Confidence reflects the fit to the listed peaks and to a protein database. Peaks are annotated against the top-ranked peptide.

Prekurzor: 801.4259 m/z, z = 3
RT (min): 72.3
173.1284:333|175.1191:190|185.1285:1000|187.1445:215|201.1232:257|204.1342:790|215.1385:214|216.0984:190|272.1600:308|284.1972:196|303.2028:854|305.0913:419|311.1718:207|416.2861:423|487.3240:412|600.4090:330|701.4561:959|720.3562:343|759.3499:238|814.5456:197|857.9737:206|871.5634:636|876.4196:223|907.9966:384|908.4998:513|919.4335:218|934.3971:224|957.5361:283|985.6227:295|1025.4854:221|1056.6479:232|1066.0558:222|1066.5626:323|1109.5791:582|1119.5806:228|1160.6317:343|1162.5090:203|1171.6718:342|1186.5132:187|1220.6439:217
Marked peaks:
204.1342 y2 +GK
303.2028 y3 +V
416.2861 y4 +I
487.3240 y5 +A
600.4090 y6 +L
701.4561 y7 +T
814.5456 y8 +L
871.5634 y9 +G
1056.6479 y11 +AN
1171.6718 y12 +D
907.9966 y18 2+
957.5361 y19 2+ +V
1066.0558 y21 2+ +GC[Carbamidomethyl]
1109.5791 y22 2+ +S
185.1285 b2 +AL
272.1600 b3 +S
311.1718 b4-H2O
1119.5806 b23-H2O 2+
173.1284 LS-CO internal
187.1445 LT-CO internal
201.1232 LS internal
215.1385 LT internal
284.1972 AIV internal
305.0913 SGC[Carbamidomethyl] internal
908.4998 y18 2+ isotope
1066.5626 y21 2+ isotope
Peptide matches: {"ALSGC[Carbamidomethyl]VTGDKELDANGLTLAIVGK": "99%"}
Mods: carbamidomethylation on C5
Intensity explained: 77%
Bonds covered: 14 of 23
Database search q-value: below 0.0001
From protein: Proteasome subunit alpha type (Esi_0022_0053, D8LID9)
Organism: Ectocarpus siliculosus

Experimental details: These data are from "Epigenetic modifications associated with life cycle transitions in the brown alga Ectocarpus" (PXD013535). Source organism: Ectocarpus siliculosus. Sample conditions: strain: Ec32; material: histones from isolated nuclei; extract: acid-extracted histones, SDS-PAGE gel band, protease digest. Proteolysis: trypsin. The measurements used Q Exactive HF-X as the mass spectrometer and HCD for fragmentation.